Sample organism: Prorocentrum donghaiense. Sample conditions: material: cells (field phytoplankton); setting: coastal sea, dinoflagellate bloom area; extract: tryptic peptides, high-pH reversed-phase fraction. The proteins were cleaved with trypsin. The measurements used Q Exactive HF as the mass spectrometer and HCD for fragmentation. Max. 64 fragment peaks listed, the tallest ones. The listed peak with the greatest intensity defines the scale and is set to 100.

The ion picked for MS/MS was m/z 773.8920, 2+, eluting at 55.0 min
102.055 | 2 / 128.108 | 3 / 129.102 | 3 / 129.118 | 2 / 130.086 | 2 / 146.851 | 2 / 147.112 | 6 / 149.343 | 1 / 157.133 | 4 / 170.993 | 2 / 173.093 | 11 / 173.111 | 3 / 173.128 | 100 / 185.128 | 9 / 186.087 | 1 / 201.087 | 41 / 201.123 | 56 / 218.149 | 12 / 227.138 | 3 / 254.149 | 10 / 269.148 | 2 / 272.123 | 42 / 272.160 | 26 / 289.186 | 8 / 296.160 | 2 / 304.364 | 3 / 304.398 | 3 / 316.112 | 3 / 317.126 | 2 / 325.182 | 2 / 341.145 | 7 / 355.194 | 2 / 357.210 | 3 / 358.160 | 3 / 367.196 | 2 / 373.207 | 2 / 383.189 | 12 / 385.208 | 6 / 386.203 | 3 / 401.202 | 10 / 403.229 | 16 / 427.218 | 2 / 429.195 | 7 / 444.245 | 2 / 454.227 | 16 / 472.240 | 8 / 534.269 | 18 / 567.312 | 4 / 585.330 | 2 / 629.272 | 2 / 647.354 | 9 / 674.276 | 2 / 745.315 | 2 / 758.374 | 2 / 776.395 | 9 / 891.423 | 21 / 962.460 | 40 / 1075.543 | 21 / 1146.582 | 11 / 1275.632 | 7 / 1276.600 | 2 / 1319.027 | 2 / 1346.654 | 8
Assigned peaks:
a_2: 173.128
b_2: 201.123
int(AEA): 272.123
int(AE): 201.087
y_9: 962.460
b_3: 272.160
y_8: 891.423
y_10: 1075.543
y_5: 534.269
b_5-H2O: 454.227
y_4: 403.229
y_2: 218.149
b_4-H2O: 383.189
int(AE-CO): 173.093
y_11: 1146.582
b_4: 401.202
b_3-H2O: 254.149
y_6: 647.354
int(IA): 185.128
y_7: 776.395
y_13: 1346.654
b_5: 472.240
y_3: 289.186
int(LADE): 429.195
y_12: 1275.632
y_1: 147.112
int(IAEA): 385.208
b_6-H2O: 567.312
int(IA-CO): 157.133
y_1-H2O: 129.102
y_4-NH3: 386.203
int(ADE): 316.112
int(DEI): 358.160
y_1-NH3: 130.086
a_5: 444.245
a_4: 373.207
int(MNA): 317.126
imm E: 102.055
int(NA): 186.087
Matches: {"SIAEALADEIMNAAK": "secure"}
Formula: C65H111N17O24S; Mass error: -0.9 ppm; Order taken from the database: S1-I2